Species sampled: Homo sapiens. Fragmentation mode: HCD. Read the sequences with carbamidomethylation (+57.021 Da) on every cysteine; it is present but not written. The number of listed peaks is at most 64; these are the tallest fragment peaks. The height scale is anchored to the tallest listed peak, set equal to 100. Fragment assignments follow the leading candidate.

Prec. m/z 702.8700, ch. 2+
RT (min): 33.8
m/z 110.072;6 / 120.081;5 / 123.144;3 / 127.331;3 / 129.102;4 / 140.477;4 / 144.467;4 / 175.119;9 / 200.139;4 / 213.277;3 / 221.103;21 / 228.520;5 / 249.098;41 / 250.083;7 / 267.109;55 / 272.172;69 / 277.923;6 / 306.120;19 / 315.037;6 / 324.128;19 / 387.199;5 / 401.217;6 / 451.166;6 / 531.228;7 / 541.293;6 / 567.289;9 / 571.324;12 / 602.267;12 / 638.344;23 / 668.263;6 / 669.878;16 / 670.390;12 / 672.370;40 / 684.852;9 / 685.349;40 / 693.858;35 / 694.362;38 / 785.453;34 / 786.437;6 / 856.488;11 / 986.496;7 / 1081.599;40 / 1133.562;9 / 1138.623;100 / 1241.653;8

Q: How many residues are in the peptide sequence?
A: Residue count: 13.

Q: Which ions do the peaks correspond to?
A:
  110.072 H immonium
  175.119 y1
  249.098 b2-H2O
  267.109 b2
  272.172 y2
  306.120 b3-H2O
  324.128 b3
  401.217 y3
  531.228 b5-H2O
  567.289 b11++
  571.324 y5
  602.267 b6-H2O
  638.344 y12++
  672.370 y6
  693.858 precursor-H2O++
  694.362 precursor-NH3++
  785.453 y7
  856.488 y8
  986.496 b10-H2O
  1081.599 y10
  1133.562 b11
  1138.623 y11

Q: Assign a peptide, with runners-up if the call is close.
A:
1) EHGPQAITGLEPR (0.90)

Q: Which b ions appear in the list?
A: b2, b3 and b11.

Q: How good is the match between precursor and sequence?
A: Error +6.9 ppm vs. calculated m/z 702.8651.